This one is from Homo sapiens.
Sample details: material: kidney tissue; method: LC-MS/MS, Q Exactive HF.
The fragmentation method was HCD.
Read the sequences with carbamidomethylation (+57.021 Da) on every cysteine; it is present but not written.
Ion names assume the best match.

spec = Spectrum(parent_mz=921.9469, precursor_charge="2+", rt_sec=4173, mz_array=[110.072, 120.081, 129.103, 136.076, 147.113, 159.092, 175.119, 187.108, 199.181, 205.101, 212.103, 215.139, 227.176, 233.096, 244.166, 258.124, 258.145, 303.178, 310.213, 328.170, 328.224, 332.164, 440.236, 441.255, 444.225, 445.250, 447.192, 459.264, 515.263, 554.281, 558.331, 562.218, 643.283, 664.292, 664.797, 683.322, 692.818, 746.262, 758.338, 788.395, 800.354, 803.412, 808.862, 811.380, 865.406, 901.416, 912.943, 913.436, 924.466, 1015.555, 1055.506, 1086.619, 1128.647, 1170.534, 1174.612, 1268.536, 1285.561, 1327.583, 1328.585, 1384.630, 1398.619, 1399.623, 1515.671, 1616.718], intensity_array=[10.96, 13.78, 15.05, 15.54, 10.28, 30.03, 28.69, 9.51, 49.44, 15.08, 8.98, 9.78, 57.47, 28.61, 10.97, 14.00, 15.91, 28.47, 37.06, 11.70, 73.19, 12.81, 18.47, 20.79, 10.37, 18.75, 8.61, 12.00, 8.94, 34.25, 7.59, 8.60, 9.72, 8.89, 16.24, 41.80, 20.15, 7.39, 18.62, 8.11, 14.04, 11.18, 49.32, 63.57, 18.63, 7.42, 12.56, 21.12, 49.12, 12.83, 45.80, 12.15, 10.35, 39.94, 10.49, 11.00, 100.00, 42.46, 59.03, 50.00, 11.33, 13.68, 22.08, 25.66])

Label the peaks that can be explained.
1285.561 [y10] | 328.224 [b3] | 811.380 [y6] | 227.176 [b2] | 1384.630 [y11] | 199.181 [a2] | 808.862 [y13++] | 924.466 [y7] | 1055.506 [y8] | 683.322 [y5] | 1170.534 [y9] | 310.213 [b3-H2O] | 554.281 [y4] | 175.119 [y1] | 233.096 [TM internal] | 303.178 [y2] | 1616.718 [y13] | 1515.671 [y12] | 913.436 [precursor-NH3++] | 441.255 [b4-H2O] | 692.818 [y11++] | 445.250 [LTMV internal] | 865.406 [y14++] | 758.338 [y12++] | 440.236 [y3] | 205.101 [TM-CO internal] | 800.354 [y13-NH3++] | 332.164 [TMV internal] | 912.943 [precursor-H2O++] | 459.264 [b4] | 1268.536 [y10-NH3] | 110.072 [imm. H] | 215.139 [LT internal] | 643.283 [y10++] | 447.192 [TMVD internal] | 558.331 [b5] | 901.416 [b8-H2O]

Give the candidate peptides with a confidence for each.
ILTMVDDMLQENHQR (99%)

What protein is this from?
V-type proton ATPase subunit H (ATP6V1H, Q9UI12), residues 93 to 107.

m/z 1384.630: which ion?
At m/z 1384.630: y11, corresponding to the last 11 residues (VDDMLQENHQR), charge 1+.

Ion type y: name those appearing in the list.
y1, y2, y3, y4, y5, y6, y7, y8, y9, y10, y11, y12, y13 and y14.